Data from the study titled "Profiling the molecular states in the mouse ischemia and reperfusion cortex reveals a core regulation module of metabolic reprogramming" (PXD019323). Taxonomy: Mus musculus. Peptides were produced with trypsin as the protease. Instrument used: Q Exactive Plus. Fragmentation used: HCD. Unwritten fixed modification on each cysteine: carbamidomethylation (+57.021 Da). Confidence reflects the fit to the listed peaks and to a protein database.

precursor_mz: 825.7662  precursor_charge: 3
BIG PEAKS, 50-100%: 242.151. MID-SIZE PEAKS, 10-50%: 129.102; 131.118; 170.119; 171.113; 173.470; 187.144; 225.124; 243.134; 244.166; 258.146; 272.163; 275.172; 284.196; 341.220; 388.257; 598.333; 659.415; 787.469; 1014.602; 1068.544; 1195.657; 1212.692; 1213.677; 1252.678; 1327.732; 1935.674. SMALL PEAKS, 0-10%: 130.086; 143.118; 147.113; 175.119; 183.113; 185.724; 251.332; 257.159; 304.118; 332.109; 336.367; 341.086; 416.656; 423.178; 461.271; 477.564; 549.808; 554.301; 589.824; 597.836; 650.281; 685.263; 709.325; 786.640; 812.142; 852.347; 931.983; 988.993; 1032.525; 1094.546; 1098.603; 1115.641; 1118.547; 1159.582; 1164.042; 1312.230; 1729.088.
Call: LQVASDENYKDPTNLQGK(+86.04)LQK
Reliability: 90%
PTMs: hydroxyisobutyrylation on K18
Molecular formula: C107H175N29O38
Matched intensity: 55%
Protein match: Spectrin alpha chain, non-erythrocytic 1 (Sptan1, P16546)
Location: 64-84
Species: Mus musculus
Order not shown by the fragments: L1-Q2, D6-K10, N14-L15, G17-K18
Ions assigned:
* 129.10 = y1-H2O
* 130.09 = y1-NH3
* 143.12 = VA-CO internal
* 147.11 = y1
* 171.11 = VA internal
* 225.12 = b2-NH3
* 242.15 = b2
* 244.17 = GK(+86.04)-CO internal
* 258.15 = y2-NH3
* 272.16 = GK(+86.04) internal
* 275.17 = y2
* 332.11 = SDE internal
* 341.22 = b3
* 388.26 = y3
* 549.81 = y9-NH3++
* 597.84 = y10-H2O++
* 598.33 = y10-NH3++
* 659.42 = y5
* 787.47 = y6
* 988.99 = y16++
* 1014.60 = y8
* 1032.53 = y17++
* 1098.60 = y9-NH3
* 1115.64 = y9
* 1195.66 = y10-NH3
* 1212.69 = y10
* 1327.73 = y11